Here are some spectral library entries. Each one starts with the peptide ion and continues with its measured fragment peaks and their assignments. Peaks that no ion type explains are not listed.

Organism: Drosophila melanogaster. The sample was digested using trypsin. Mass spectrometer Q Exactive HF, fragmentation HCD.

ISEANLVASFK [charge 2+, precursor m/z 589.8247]
86.097 100 immonium L/I
102.056 7 immonium E
129.103 7 y1-H2O
130.088 3 y1-NH3
147.113 6 y1
173.128 19 a2
183.114 10 b2-H2O
201.124 23 b2
217.083 10 internal SE
288.119 6 internal SEA
294.182 6 y2
312.156 9 b3-H2O
381.215 15 y3
452.252 28 y4
498.225 6 b5-NH3
551.320 16 y5
664.405 13 y6
778.454 23 y7
849.484 31 y8
978.527 32 y9
1047.546 7 y10-H2O
1048.524 5 y10-NH3
1065.559 54 y10
Confidence: 99%

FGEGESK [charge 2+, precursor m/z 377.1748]
60.045 10 immonium S
84.082 13 immonium K-NH3
120.081 100 immonium F
129.103 11 y1-H2O
130.087 6 y1-NH3
147.113 16 y1
177.103 5 a2
205.098 7 b2
234.145 16 y2
549.259 6 y5
606.273 20 y6
Confidence: 95%

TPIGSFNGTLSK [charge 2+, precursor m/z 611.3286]
86.097 33 immonium L/I
129.102 7 y1-H2O
171.114 28 a2
183.149 24 internal PI-CO
199.108 22 b2
211.146 9 internal PI
234.146 12 y2
312.194 8 b3
347.231 6 y3
505.301 6 y5
560.806 18 y11^2+
619.344 8 y6
766.413 11 y7
853.445 15 y8
892.458 11 y9-H2O
910.466 100 y9
1023.552 31 y10
Confidence: 99%

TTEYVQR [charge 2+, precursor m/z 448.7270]
72.082 26 immonium V
74.061 40 a1
84.045 19 immonium E-H2O
102.055 13 immonium E
136.076 11 immonium Y
175.106 64 a2
175.120 18 y1
185.092 39 b2-H2O
203.103 52 b2
231.098 15 internal TE
286.150 16 y2-NH3
293.114 6 internal EY
303.177 24 y2
314.135 14 b3-H2O
402.246 41 y3
565.311 100 y4
676.341 12 y5-H2O
694.353 99 y5
795.402 12 y6
Confidence: 99%

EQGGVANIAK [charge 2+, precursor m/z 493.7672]
72.082 26 immonium V
84.045 40 immonium E-H2O
84.081 22 immonium K-NH3
86.097 93 immonium L/I
102.056 29 a1
129.103 30 y1-H2O
130.087 14 y1-NH3
147.113 45 y1
186.088 9 internal QG
201.123 42 y2-NH3
214.120 8 internal GGV
218.150 34 y2
240.098 64 b2-H2O
258.108 12 b2
297.119 30 b3-H2O
354.141 25 b4-H2O
445.278 24 y4
516.317 86 y5
615.385 12 y6
672.409 18 y7
729.430 100 y8
Confidence: 99%